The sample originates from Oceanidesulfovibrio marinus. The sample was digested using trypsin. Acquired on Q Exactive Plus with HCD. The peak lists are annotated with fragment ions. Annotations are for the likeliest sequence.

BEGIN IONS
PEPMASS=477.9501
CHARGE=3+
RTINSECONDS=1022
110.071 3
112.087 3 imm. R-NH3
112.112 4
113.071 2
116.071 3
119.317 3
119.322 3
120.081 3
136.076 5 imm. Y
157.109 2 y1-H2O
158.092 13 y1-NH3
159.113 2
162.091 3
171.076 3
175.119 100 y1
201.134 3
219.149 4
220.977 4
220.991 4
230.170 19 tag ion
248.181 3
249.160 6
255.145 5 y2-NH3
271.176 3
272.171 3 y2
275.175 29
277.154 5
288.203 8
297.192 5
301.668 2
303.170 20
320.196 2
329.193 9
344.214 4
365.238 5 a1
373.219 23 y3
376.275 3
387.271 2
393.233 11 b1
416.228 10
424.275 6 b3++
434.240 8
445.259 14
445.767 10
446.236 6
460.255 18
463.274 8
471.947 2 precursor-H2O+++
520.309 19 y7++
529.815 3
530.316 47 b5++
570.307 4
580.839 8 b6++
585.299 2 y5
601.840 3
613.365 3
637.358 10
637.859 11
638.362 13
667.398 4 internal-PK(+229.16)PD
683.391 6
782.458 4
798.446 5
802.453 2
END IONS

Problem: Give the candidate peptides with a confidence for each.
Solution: (+229.16)-YPK(+229.16)PDTPR [95%]

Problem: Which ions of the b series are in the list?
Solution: b1, b3, b5 and b6.

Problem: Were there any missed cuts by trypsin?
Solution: There are none.

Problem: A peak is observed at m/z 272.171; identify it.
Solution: At m/z 272.171: y2, corresponding to the last 2 residues (PR), charge 1+.

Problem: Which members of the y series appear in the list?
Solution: y1, y2, y3, y5 and y7.